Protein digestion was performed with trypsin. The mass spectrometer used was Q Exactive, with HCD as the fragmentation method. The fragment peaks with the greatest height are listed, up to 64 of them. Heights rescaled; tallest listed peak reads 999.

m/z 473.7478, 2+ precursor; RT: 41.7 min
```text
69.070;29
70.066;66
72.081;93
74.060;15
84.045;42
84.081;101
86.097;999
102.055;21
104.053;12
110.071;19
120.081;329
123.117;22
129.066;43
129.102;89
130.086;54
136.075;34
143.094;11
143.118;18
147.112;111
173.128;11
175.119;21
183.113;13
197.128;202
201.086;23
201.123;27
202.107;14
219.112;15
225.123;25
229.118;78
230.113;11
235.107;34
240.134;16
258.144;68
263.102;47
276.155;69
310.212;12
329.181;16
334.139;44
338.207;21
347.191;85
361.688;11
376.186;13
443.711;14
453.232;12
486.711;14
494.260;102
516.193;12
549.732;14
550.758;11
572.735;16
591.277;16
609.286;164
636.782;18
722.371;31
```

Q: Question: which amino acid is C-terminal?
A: K, lysine.

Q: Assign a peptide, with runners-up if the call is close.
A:
1. [Gln->pyro-Glu]-QIIDFAEK: 0.99

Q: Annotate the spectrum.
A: 84.045 is a1 | 84.081 is immonium K-NH3 | 86.097 is immonium L/I | 102.055 is immonium E | 120.081 is immonium F | 129.102 is y1-H2O | 130.086 is y1-NH3 | 147.112 is y1 | 197.128 is a2 | 201.086 is internal AE | 201.123 is internal ID-CO | 219.112 is internal FA | 225.123 is b2 | 229.118 is internal ID | 235.107 is internal DF-CO | 258.144 is y2-H2O | 263.102 is internal DF | 276.155 is y2 | 310.212 is a3 | 329.181 is y3-H2O | 334.139 is internal DFA | 338.207 is b3 | 347.191 is y3 | 361.688 is y6++ | 376.186 is internal IDF | 453.232 is b4 | 494.260 is y4 | 591.277 is y5-H2O | 609.286 is y5 | 722.371 is y6

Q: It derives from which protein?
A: Quinolinate synthase (nadA, A3DHX9, Acetivibrio thermocellus), residues 218 to 225.

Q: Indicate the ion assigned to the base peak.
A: mz=86.097; ion=immonium L/I; description=the immonium ion of leucine or isoleucine